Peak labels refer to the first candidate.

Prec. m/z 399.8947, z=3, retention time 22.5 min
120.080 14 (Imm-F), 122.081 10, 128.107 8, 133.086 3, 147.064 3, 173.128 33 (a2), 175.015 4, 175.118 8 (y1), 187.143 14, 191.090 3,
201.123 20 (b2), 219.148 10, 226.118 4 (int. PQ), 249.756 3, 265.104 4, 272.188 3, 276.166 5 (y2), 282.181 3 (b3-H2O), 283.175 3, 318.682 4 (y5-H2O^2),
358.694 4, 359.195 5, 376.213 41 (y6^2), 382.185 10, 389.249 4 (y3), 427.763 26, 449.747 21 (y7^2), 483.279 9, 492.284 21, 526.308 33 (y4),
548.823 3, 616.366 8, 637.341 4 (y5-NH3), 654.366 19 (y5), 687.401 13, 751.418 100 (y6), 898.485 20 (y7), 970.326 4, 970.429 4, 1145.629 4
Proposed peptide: VTVFPQHLTR
Posterior probability: 0.99
Modifications: none
Molecular formula: C55H88N16O14
Precursor mass error: -3.6 ppm
Explained intensity: 65%
Protein's organism: Spironucleus salmonicida

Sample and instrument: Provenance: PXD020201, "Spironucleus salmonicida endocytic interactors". Derived from Spironucleus salmonicida. Sample conditions: extract: native anti-HA co-immunoprecipitation eluate. Protease: trypsin. Instrument = Orbitrap Fusion Lumos.